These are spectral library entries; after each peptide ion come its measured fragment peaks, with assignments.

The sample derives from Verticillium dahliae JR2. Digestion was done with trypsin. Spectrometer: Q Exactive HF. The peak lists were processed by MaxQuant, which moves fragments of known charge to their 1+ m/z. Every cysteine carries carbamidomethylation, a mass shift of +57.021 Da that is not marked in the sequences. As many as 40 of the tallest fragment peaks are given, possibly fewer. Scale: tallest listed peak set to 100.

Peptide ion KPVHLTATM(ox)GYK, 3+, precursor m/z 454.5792
100.076 = 21
110.072 = 53 = imm. H
120.081 = 8
129.103 = 51 = y1-H2O
136.076 = 32 = imm. Y
141.103 = 8
145.097 = 24
147.113 = 28 = y1
155.082 = 8
169.134 = 10
173.093 = 30
251.150 = 19
266.927 = 20
284.938 = 19
334.188 = 27 = internal-PVH
342.904 = 8
360.915 = 96
378.925 = 100
396.937 = 9
445.256 = 25 = b4-NH3
447.290 = 8
450.235 = 10 = y4-CH4SO
462.284 = 43 = b4
472.912 = 39
518.327 = 34
519.255 = 10 = y9²⁺
551.281 = 10 = y5-CH4SO
615.282 = 9 = y5
617.307 = 8 = y11²⁺
617.401 = 22
622.319 = 19 = y6-CH4SO
686.317 = 18 = y6
716.470 = 8
723.364 = 33 = y7-CH4SO
787.362 = 32 = y7
787.506 = 8
836.451 = 23 = y8-CH4SO
900.447 = 25 = y8
973.512 = 26 = y9-CH4SO
1349.842 = 8
Confidence: 99%

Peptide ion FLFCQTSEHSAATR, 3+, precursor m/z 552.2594
120.081 = 100 = imm. F
129.102 = 16
130.087 = 3
133.043 = 3 = imm. C(cam)
136.076 = 6
147.112 = 3
157.134 = 3
165.102 = 17 = y3-H2O²⁺
173.092 = 3 = internal-AT
175.119 = 13 = y1
178.065 = 6
185.129 = 3
187.071 = 3
191.118 = 6
217.081 = 3 = internal-SE
233.165 = 59 = a2
234.144 = 6
261.159 = 18 = b2
289.096 = 7 = internal-CQ
308.106 = 11 = internal-FC
322.187 = 20
418.239 = 9 = y4
446.225 = 2
505.275 = 16 = y5
606.758 = 2
624.275 = 8 = y11²⁺
642.333 = 17 = y6
668.859 = 3
674.340 = 3
696.836 = 3
771.371 = 7 = y7
819.434 = 3
858.412 = 24 = y8
862.459 = 6
920.485 = 2
959.453 = 26 = y9
1069.494 = 11 = y10-H2O
1070.484 = 3 = y10-NH3
1087.515 = 16 = y10
1394.610 = 10 = y12
Confidence: 99%

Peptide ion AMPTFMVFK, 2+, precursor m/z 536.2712
82.066 = 4
86.097 = 3
104.053 = 8 = imm. M
120.081 = 12 = imm. F
127.087 = 100
129.103 = 12 = y1-H2O
130.086 = 8 = y1-NH3
147.113 = 16 = y1
167.057 = 3
171.113 = 22 = internal-PT-CO
175.090 = 70 = a2
181.097 = 4 = internal-PT-H2O
185.165 = 4
199.108 = 19 = internal-PT
203.086 = 14 = b2
249.123 = 4 = internal-TF
276.171 = 4 = y2-H2O
279.115 = 5 = internal-FM
281.051 = 4
294.182 = 33 = y2
299.062 = 24
328.166 = 17 = internal-PTF-H2O
344.975 = 3
346.178 = 24 = internal-PTF
378.184 = 11 = internal-FMV
380.163 = 9 = internal-TFM
390.149 = 3
393.251 = 16 = y3
415.037 = 10
449.220 = 10
477.217 = 32 = internal-MPTF
524.289 = 14 = y4
548.292 = 4
558.276 = 8
576.286 = 24 = internal-PTFMV
586.319 = 8
671.359 = 36 = y5
772.408 = 49 = y6
782.388 = 4
869.460 = 97 = y7
Confidence: 99%